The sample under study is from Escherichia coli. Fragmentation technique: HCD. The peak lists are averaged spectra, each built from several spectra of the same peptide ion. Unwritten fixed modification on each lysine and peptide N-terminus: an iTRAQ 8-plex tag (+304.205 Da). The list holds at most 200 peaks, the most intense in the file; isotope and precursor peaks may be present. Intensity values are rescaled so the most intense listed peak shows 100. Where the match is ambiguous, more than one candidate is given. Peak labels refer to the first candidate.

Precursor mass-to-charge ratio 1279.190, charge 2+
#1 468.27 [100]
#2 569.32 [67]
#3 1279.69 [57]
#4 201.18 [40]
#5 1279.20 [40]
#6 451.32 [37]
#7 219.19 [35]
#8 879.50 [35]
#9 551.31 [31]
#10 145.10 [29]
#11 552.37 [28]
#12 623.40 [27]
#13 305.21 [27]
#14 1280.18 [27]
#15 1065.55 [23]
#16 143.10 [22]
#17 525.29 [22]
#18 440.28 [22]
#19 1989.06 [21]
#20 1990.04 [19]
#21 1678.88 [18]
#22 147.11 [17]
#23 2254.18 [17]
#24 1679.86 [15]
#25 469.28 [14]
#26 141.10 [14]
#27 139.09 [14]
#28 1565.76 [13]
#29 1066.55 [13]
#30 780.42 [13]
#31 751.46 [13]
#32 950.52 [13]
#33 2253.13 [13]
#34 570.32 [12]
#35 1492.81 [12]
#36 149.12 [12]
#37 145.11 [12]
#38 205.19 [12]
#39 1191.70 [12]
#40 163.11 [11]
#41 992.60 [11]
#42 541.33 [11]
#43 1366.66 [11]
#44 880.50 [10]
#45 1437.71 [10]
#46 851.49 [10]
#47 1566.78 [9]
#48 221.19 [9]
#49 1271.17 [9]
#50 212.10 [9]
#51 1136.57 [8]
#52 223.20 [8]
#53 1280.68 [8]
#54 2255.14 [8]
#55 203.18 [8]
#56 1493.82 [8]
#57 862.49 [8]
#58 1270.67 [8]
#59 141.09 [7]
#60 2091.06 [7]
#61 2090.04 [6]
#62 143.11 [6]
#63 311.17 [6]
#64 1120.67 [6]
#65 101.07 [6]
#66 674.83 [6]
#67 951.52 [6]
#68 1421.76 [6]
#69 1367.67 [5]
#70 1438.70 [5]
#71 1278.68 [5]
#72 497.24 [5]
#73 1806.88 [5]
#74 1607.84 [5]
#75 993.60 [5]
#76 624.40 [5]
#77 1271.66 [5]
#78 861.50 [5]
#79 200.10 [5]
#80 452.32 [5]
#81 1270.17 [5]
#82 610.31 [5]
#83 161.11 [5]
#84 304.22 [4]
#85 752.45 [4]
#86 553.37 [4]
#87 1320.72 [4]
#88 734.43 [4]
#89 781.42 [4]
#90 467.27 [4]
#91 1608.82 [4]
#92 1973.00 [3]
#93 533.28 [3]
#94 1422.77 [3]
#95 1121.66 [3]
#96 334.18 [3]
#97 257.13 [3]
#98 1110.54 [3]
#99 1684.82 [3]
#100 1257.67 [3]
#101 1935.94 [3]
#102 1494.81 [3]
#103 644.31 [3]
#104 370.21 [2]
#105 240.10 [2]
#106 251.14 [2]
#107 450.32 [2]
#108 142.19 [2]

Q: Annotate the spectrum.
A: 451.32 is y1; 552.37 is y2; 623.40 is y3; 751.46 is y4; 992.60 is y6; 1120.67 is y7; 1191.70 is y8; 1320.72 is y9; 1421.76 is y10; 1492.81 is y11; 1607.84 is y12; 1989.06 is y16; 2090.04 is y17; 468.27 is b1; 569.32 is b2; 780.42 is b4; 879.50 is b5; 950.52 is b6; 1065.55 is b7; 1136.57 is b8; 1366.66 is b10; 1437.71 is b11; 1565.76 is b12; 1678.88 is b13; 1806.88 is b14; 734.43 is y4-NH3; 551.31 is b2-H2O; 861.50 is b5-H2O; 440.28 is a1; 541.33 is a2; 851.49 is a5; 1270.17 is prec-H2O 2+; 1279.20 is prec 2+; 200.10 is int AQ; 212.10 is int PN; 257.13 is int QQ; 311.17 is int PNV; 370.21 is int QIQ; 497.24 is int PNVAD; 101.07 is immonium Q; 305.21 is cleaved tag; 452.32 is y1 13C; 469.28 is b1 13C; 553.37 is y2 13C; 570.32 is b2 13C; 624.40 is y3 13C; 752.45 is y4 13C; 781.42 is b4 13C; 880.50 is b5 13C; 951.52 is b6 13C; 993.60 is y6 13C; 1066.55 is b7 13C; 1121.66 is y7 13C; 1270.67 is prec-H2O 2+ 13C; 1271.17 is prec-H2O 2+ 13C2; 1271.66 is prec-H2O 2+ 13C3; 1279.69 is prec 2+ 13C; 1280.18 is prec 2+ 13C2; 1280.68 is prec 2+ 13C3; 1367.67 is b10 13C; 1422.77 is y10 13C; 1438.70 is b11 13C; 1493.82 is y11 13C; 1494.81 is y11 13C2; 1566.78 is b12 13C; 1679.86 is b13 13C; 1990.04 is y16 13C; 2091.06 is y17 13C

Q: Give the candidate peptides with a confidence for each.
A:
1. YTPNVADATEAQIQQATK - 0.99